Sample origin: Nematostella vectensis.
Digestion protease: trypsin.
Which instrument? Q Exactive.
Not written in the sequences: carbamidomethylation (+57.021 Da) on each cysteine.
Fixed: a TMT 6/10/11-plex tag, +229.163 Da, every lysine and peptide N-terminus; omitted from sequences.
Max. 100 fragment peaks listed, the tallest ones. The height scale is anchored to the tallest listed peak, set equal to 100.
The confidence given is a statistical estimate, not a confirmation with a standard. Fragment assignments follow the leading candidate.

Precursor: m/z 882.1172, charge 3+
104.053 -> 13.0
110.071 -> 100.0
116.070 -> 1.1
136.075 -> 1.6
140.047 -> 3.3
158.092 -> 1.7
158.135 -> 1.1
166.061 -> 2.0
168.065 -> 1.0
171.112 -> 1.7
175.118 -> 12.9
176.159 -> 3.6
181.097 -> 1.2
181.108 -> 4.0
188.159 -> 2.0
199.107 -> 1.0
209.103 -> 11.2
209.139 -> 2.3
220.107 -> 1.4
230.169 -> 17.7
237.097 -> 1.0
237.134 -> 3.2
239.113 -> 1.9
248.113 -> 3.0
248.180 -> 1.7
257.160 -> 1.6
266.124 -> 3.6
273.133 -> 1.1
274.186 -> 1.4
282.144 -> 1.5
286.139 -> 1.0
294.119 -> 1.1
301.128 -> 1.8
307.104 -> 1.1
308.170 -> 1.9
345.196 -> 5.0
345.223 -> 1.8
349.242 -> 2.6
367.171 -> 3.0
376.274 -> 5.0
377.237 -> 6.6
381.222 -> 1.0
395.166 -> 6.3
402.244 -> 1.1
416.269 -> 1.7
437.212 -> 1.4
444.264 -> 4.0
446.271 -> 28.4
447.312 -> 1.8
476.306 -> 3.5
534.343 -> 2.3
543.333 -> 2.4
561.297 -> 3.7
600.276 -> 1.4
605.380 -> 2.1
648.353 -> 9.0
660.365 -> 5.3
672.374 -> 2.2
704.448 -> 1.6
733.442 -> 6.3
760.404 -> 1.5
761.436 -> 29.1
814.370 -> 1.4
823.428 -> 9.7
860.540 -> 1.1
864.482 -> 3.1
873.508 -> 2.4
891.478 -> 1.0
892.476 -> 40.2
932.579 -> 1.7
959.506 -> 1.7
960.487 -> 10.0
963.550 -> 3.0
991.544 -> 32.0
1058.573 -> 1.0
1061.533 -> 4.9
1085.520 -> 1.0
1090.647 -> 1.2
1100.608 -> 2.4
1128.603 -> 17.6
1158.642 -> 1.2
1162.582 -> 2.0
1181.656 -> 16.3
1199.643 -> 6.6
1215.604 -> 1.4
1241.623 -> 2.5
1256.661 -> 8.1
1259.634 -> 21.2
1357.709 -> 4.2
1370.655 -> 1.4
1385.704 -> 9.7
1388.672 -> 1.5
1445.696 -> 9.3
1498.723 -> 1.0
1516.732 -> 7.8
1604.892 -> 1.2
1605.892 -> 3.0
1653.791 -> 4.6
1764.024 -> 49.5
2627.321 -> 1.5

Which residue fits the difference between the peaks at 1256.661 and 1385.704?
The difference is 129.043, which corresponds to glutamate (E), residue mass 129.043.

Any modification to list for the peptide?
The answer is no.

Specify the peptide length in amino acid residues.
It has 22 residues.

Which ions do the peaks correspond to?
175.12 y1 | 274.19 y2 | 345.22 y3 | 446.27 y4 | 561.30 y5 | 660.37 y6 | 823.43 y7 | 960.49 y8 | 1061.53 y9 | 1162.58 y10 | 1259.63 y11 | 1388.67 y12 | 1445.70 y13 | 1516.73 y14 | 1653.79 y15 | 377.24 b1 | 476.31 b2 | 648.35 b4 | 761.44 b5 | 892.48 b6 | 991.54 b7 | 1128.60 b8 | 1199.64 b9 | 1256.66 b10 | 1385.70 b11 | 158.09 y1-NH3 | 257.16 y2-NH3 | 1241.62 y11-H2O | 1370.66 y12-H2O | 1498.72 y14-H2O | 349.24 a1 | 733.44 a5 | 864.48 a6 | 963.55 a7 | 1100.61 a8 | 1357.71 a11 | 171.11 int GL | 181.10 int PT-H2O | 181.11 int HA-CO | 199.11 int PT | 209.10 int HA | 209.14 int VH-CO | 237.13 int VH | 239.11 int TH | 266.12 int HAG | 273.13 int HY-CO | 286.14 int DGL | 301.13 int HY | 308.17 int VHA | 395.17 int HAGE | 437.21 int PTTH | 600.28 int PTTHY | 104.05 imm(M) | 110.07 imm(H) | 136.08 imm(Y) | 230.17 tag ion

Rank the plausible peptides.
FVDGLMVHAGEPTTHYVDTAVR
ID confidence: confident, 99%
Runners-up: none

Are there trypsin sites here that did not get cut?
No.

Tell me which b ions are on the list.
b1, b2, b4, b5, b6, b7, b8, b9, b10 and b11.

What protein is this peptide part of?
40S ribosomal protein S3 (NEMVEDRAFT_v1g158071, A7RFX1), residues 152 to 173.

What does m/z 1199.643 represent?
The peak at m/z 1199.643 belongs to b9, i.e. the first 9 residues (FVDGLMVHA), charge 1+.